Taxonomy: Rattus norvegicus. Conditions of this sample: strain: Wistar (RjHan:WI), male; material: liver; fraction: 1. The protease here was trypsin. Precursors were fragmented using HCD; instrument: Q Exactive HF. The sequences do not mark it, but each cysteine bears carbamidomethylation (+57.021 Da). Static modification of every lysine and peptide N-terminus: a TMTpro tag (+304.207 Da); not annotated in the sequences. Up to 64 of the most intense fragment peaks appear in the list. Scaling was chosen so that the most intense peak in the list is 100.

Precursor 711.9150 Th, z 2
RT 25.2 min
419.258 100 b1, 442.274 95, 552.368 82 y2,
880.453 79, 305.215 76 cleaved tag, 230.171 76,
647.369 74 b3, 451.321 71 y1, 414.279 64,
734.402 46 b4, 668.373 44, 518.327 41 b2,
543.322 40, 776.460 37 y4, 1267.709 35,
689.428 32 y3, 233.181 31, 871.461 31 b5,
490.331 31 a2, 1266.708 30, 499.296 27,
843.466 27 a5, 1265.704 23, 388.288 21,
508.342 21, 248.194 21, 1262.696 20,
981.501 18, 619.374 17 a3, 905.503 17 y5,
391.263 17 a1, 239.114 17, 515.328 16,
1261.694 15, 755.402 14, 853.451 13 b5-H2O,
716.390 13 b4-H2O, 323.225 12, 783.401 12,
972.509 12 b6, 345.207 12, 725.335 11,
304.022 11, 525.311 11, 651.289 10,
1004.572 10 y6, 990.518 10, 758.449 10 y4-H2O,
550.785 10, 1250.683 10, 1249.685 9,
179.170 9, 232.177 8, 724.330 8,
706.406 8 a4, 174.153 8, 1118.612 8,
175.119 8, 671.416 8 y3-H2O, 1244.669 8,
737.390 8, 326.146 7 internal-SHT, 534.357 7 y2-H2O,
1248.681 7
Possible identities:
1. NVESHTK - 99%
Elemental formula: C49[13C]14H105N13[15N]4O19 | Monoisotopic mass: 1421.8124 Da | Mass error: +2.2 ppm | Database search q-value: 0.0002 | Organism: Rattus norvegicus | Observed mass: 1421.815 Da